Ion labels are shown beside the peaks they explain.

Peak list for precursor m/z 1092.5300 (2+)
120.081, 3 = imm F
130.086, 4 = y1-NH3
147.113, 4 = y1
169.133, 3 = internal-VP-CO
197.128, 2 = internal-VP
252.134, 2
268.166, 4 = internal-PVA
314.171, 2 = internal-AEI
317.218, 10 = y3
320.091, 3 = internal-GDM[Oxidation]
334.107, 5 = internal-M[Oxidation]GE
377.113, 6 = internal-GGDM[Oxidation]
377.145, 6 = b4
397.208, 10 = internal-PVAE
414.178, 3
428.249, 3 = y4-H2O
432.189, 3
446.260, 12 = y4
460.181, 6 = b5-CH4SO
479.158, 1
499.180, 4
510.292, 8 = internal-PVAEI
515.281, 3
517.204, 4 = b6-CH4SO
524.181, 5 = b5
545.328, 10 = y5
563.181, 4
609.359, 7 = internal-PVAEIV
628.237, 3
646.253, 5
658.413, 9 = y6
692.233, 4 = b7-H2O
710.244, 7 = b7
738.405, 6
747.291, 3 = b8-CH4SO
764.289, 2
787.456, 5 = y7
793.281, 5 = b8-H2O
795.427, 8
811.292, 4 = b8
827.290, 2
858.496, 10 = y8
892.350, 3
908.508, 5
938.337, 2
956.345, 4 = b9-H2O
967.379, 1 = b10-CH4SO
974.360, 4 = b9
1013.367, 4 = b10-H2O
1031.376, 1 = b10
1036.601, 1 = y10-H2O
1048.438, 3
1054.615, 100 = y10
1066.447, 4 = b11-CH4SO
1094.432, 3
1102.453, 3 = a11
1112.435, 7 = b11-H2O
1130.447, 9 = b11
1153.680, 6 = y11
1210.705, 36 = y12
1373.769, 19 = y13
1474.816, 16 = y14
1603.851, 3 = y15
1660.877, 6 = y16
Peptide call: FGGDM[Oxidation]GETYGVPVAEIVEGIK
Certainty: 99%
PTMs: oxidation on M5
Formula: C97H150N22O33S
Monoisotopic mass: 2183.0456 Da
Explained intensity: 87%
Cleavages seen: 15 of 20
Protein: Fructose-1,6-bisphosphate aldolase (THSYN_04835, A0A2K8U429)
Residues: 248-268
Species: Candidatus Thiodictyon
Precursor neutral mass: 2183.045 Da
Residues whose order the peaks leave open: F1-D4, P12-V13, G19-I20

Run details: Organism(s): Candidatus Thiodictyon syntrophicum str. Cad16. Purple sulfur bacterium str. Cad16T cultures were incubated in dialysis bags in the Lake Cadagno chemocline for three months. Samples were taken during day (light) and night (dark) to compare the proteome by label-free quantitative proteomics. Sample details: strain: Cad16T; genome: GCA_002813775.1; material: cells from in situ dialysis bag culture; medium: autotrophic Pfennig's medium II; setting: Lake Cadagno chemocline, in situ. The protein sample was treated with trypsin for digestion. The peptide ions were fragmented by HCD; the mass spectrometer was Q Exactive.